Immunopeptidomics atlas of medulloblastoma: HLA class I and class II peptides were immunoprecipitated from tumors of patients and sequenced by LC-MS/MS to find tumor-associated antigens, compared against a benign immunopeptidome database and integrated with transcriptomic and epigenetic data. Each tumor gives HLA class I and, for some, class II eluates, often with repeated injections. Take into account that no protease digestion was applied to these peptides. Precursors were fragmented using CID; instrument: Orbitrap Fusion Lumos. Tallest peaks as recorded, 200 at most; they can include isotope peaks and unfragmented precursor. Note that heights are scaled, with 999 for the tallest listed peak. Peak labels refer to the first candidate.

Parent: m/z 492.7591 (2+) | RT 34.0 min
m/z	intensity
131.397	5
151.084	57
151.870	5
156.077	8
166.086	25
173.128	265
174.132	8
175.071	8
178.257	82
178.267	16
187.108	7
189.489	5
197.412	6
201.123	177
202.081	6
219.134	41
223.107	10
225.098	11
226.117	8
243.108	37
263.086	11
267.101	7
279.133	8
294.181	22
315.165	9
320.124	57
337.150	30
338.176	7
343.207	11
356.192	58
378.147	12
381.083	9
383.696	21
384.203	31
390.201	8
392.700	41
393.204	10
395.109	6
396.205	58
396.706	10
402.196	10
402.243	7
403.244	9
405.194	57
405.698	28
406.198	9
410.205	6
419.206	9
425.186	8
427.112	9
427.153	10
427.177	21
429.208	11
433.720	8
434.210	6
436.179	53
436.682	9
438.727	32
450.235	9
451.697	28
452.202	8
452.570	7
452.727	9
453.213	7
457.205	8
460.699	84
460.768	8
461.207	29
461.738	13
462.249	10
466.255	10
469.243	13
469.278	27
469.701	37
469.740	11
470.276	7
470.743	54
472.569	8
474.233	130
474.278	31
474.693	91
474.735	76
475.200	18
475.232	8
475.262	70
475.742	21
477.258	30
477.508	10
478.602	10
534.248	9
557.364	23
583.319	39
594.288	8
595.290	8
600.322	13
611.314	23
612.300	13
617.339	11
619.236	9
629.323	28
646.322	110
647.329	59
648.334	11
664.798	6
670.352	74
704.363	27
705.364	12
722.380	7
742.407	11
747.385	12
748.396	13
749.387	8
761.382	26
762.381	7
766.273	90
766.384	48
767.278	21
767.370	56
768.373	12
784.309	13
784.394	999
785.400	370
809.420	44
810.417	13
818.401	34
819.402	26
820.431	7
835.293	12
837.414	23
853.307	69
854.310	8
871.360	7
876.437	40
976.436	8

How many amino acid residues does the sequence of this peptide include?
Length: 9 residues.

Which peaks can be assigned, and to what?
156.077 -> y1, 243.108 -> y2, 356.192 -> y3, 469.278 -> y4, 583.319 -> y5, 670.352 -> y6, 784.394 -> y7, 392.700 -> y7^2, 201.123 -> b2, 315.165 -> b3, 402.196 -> b4, 629.323 -> b6, 742.407 -> b7, 225.098 -> y2-18, 766.384 -> y7-18, 767.370 -> y7-17, 383.696 -> y7-18^2, 433.720 -> y8-17^2, 611.314 -> b6-18, 612.300 -> b6-17, 173.128 -> a2, 202.081 -> internal NS, 429.208 -> internal NSNL, 174.132 -> a2 isotope, 393.204 -> y7^2 isotope, 768.373 -> y7-17 isotope, 785.400 -> y7 isotope

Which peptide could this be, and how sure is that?
TVNSNLISH [99%]

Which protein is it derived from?
Zinc finger protein 3 (ZNF3, P17036), residues 182 to 190.